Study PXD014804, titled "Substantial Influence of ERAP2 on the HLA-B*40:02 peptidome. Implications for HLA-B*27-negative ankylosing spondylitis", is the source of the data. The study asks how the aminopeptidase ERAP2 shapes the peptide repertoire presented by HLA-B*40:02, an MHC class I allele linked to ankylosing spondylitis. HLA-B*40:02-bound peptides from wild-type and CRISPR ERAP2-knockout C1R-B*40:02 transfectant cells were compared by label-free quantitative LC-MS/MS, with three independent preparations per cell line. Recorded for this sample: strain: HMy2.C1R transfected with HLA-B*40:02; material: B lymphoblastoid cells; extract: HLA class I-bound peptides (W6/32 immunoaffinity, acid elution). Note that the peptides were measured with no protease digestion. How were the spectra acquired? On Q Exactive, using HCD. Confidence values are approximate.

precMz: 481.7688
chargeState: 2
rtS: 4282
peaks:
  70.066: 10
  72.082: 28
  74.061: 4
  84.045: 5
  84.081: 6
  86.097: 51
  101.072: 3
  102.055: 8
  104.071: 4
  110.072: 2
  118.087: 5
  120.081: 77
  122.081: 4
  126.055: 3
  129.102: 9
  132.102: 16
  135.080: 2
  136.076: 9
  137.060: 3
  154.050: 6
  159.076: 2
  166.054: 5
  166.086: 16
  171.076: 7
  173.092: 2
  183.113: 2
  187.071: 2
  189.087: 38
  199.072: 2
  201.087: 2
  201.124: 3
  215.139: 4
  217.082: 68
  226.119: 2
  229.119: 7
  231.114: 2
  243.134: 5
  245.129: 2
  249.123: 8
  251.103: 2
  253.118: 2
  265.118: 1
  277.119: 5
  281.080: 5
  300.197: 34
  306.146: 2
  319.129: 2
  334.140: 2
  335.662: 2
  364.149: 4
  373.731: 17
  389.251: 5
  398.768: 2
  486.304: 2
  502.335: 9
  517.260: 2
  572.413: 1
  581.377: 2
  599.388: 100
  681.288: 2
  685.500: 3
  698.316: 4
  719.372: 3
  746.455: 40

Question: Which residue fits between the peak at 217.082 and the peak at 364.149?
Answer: With a residue mass of 147.068, phenylalanine (F) matches the gap of 147.067.

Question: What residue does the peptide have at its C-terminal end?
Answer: L/I, that is, leucine or isoleucine.

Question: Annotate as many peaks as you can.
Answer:
132.10	y1
389.25	y3
502.34	y4
599.39	y5
300.20	y5^2
746.46	y6
373.73	y6^2
217.08	b2
364.15	b3
215.14	y2-18
581.38	y5-18
199.07	b2-18
189.09	a2
245.13	internal FP
249.12	internal EF-28
277.12	internal EF
70.07	P immonium
74.06	T immonium
84.05	E-18 immonium
86.10	L/I immonium
102.06	E immonium
120.08	F immonium

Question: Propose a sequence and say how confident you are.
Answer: SEFPIRTL [99%]

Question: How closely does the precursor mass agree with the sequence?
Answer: That is an error of -0.2 ppm, since the calculated m/z is 481.7689.

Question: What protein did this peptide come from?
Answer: Cytoskeleton-associated protein 5 (CKAP5, Q14008), residues 1753 to 1760.